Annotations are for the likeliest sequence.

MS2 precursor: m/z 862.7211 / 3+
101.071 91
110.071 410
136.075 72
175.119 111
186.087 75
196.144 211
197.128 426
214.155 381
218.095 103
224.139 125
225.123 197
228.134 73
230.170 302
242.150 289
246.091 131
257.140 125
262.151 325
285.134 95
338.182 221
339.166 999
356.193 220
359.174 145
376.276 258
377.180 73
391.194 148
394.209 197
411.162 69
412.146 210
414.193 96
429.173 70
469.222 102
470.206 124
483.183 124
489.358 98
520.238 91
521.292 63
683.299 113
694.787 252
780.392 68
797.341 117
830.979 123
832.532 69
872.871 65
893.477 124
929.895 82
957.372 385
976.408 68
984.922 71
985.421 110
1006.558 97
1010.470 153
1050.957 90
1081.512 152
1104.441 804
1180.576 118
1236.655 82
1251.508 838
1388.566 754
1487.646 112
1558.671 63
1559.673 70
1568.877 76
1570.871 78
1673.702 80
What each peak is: a1 at 101.071, imm H at 110.071, imm Y at 136.075, y1 at 175.119, int NA at 186.087, a2 at 214.155, int NM-CO at 218.095, b2-H2O at 224.139, b2-NH3 at 225.123, int LN at 228.134, b2 at 242.150, int NM at 246.091, int HF-CO at 257.140, y2 at 262.151, int HF at 285.134, b3-H2O at 338.182, b3-NH3 at 339.166, b3 at 356.193, int LNM at 359.174, y3 at 391.194, int QNAD at 429.173, b4-H2O at 469.222, b4-NH3 at 470.206, y4 at 520.238, y5 at 683.299, y10++ at 694.787, y6 at 797.341, y14++ at 872.871, y15++ at 929.895, y7 at 957.372, y16-H2O++ at 984.922, y16-H2O++ iso1 at 985.421, b9-H2O at 1010.470, b10-H2O at 1081.512, y8 at 1104.441, b11-H2O at 1180.576, y9 at 1251.508, y10 at 1388.566, y11 at 1487.646, y12 at 1558.671, y12 iso1 at 1559.673, y13 at 1673.702
Call: QLNMIQNADAVHFFC[Carbamidomethyl]NYEESR
Confidence in the match: 99%
Modifications: carbamidomethylation on C15; Elemental formula: C111H164N32O36S2; Calculated monoisotopic mass: 2585.1427 Da; Error: -0.5 ppm; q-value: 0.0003; Protein match: 4-aminobutyrate aminotransferase, mitochondrial (ABAT, A0ABI7WPM3); Taxon: Felis catus; Order not fixed by the main ion series: Q1-L2, M4-Q6

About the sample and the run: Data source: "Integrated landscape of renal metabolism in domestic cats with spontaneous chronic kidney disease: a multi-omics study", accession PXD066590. Organism(s): Felis catus. Sample details: material: kidney medulla. Peptides were produced with trypsin as the protease. Source instrument: Orbitrap Fusion Lumos.